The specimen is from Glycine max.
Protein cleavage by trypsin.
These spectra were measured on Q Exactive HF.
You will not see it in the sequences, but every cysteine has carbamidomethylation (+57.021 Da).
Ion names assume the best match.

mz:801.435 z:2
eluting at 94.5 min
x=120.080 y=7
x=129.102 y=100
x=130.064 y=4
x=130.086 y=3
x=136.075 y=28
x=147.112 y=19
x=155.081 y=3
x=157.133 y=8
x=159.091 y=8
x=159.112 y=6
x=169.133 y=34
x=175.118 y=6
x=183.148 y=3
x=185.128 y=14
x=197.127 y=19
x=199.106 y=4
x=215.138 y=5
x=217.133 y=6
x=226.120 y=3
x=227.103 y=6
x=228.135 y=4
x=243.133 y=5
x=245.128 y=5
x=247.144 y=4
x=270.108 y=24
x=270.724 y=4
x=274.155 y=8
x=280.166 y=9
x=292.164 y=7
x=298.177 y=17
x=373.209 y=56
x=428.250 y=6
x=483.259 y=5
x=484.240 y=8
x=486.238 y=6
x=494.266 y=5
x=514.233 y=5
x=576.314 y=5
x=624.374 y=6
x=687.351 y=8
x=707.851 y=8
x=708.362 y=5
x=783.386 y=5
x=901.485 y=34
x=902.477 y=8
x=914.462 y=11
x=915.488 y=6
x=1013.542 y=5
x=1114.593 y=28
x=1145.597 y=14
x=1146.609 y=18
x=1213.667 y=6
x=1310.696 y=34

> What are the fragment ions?
129.102 = y1-H2O; 373.209 = y3; 1310.696 = y11; 1114.593 = y9; 136.075 = imm Y; 147.112 = y1; 298.177 = internal PVT; 914.462 = y7; 280.166 = internal PVT-H2O; 687.351 = y5; 484.240 = y4-NH3; 159.091 = imm W; 274.155 = b2-H2O; 292.164 = b2; 1213.667 = y10; 624.374 = internal PVTVNL; 428.250 = internal TVNL; 1013.542 = y8; 483.259 = y4-H2O; 130.086 = y1-NH3

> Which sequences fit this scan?
KYPVTVNLWQPEK (99%)

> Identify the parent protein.
Gamma-glutamyl hydrolase (P93164), residues 259 to 271 (not unique: other genes encoding it, 1).